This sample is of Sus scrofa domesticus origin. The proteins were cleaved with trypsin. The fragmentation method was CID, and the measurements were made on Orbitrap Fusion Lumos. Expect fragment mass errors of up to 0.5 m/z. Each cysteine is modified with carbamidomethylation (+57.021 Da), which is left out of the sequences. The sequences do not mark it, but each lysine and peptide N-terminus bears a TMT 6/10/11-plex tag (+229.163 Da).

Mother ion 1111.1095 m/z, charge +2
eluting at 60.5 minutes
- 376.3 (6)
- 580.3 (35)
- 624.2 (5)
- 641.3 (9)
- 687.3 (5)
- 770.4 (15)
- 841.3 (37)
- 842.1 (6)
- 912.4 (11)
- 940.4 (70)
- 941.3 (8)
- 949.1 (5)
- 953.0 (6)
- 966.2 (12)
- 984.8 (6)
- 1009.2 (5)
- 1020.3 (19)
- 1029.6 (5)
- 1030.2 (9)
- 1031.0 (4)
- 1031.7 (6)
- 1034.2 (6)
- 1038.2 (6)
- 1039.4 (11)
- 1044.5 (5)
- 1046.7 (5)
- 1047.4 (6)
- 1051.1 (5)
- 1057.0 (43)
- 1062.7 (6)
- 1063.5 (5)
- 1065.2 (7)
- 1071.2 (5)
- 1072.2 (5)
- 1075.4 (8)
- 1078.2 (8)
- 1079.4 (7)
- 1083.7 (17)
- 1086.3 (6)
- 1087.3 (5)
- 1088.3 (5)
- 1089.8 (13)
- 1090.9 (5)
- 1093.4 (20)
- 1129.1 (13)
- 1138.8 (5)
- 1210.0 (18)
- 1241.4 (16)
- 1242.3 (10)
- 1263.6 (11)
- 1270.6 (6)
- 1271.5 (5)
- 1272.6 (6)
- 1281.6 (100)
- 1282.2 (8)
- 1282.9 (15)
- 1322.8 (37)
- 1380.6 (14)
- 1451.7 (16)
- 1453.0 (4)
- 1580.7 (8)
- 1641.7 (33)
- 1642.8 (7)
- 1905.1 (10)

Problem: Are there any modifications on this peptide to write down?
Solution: No, nothing to report.

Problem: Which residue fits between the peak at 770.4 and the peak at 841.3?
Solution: Measured gap 70.9 versus residue mass 71.0: a match to alanine (A).

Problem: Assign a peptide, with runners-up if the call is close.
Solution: SPQVEAVPTSSTLDGFK (prob. 0.99)

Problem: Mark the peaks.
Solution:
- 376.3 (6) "y1"
- 580.3 (35) "y3"
- 624.2 (5) "b4-NH3"
- 641.3 (9) "b4"
- 687.3 (5) "?"
- 770.4 (15) "b5"
- 841.3 (37) "b6"
- 842.1 (6) "b6 13C"
- 912.4 (11) "a7"
- 940.4 (70) "b7"
- 941.3 (8) "b7 13C"
- 949.1 (5) "?"
- 953.0 (6) "y16²⁺"
- 966.2 (12) "?"
- 984.8 (6) "?"
- 1009.2 (5) "?"
- 1020.3 (19) "b8-NH3"
- 1029.6 (5) "?"
- 1030.2 (9) "?"
- 1031.0 (4) "?"
- 1031.7 (6) "?"
- 1034.2 (6) "?"
- 1038.2 (6) "?"
- 1039.4 (11) "?"
- 1044.5 (5) "?"
- 1046.7 (5) "?"
- 1047.4 (6) "?"
- 1051.1 (5) "?"
- 1057.0 (43) "?"
- 1062.7 (6) "?"
- 1063.5 (5) "?"
- 1065.2 (7) "?"
- 1071.2 (5) "?"
- 1072.2 (5) "?"
- 1075.4 (8) "?"
- 1078.2 (8) "?"
- 1079.4 (7) "?"
- 1083.7 (17) "y8"
- 1086.3 (6) "?"
- 1087.3 (5) "?"
- 1088.3 (5) "?"
- 1089.8 (13) "?"
- 1090.9 (5) "?"
- 1093.4 (20) "?"
- 1129.1 (13) "?"
- 1138.8 (5) "b9"
- 1210.0 (18) "?"
- 1241.4 (16) "?"
- 1242.3 (10) "?"
- 1263.6 (11) "y10-H2O"
- 1270.6 (6) "?"
- 1271.5 (5) "?"
- 1272.6 (6) "?"
- 1281.6 (100) "y10"
- 1282.2 (8) "?"
- 1282.9 (15) "?"
- 1322.8 (37) "?"
- 1380.6 (14) "y11"
- 1451.7 (16) "y12"
- 1453.0 (4) "?"
- 1580.7 (8) "y13"
- 1641.7 (33) "b14"
- 1642.8 (7) "b14 13C"
- 1905.1 (10) "y16"

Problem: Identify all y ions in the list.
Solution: y1, y3, y8, y10, y11, y12, y13 and y16.

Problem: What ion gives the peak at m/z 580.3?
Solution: The peak at m/z 580.3 is the ion y3, which here means the last 3 residues (GFK), charge 1+.